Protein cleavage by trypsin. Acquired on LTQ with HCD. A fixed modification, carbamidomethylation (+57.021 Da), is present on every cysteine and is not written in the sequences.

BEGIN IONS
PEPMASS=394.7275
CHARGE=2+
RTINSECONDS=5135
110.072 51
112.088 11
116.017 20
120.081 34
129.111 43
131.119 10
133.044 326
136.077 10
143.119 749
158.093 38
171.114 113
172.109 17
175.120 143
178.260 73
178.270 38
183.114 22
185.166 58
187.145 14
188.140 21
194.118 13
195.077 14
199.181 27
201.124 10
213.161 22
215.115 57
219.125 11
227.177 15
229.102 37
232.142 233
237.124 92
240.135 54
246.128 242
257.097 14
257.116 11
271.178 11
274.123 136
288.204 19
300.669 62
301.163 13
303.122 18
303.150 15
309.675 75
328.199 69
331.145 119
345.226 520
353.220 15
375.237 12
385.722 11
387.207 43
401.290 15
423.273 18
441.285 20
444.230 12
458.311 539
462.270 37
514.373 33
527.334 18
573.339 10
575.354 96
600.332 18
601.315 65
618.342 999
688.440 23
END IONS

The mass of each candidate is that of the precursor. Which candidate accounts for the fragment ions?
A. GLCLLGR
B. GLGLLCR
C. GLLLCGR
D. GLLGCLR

A

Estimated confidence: 98%
Peak identities: 112.088 imm R-NH3, 133.044 imm C(cam), 143.119 a(2), 158.093 y(1)-NH3, 171.114 b(2), 175.120 y(1), 199.181 LL-CO internal, 215.115 y(2)-NH3, 227.177 LL internal, 232.142 y(2), 246.128 LC-CO internal, 274.123 LC internal, 301.163 y(5)-NH3²⁺, 303.150 a(3), 309.675 y(5)²⁺, 328.199 y(3)-NH3, 331.145 b(3), 345.226 y(3), 385.722 p-H2O²⁺, 387.207 LCL internal, 441.285 y(4)-NH3, 444.230 b(4), 458.311 y(4), 601.315 y(5)-NH3, 618.342 y(5)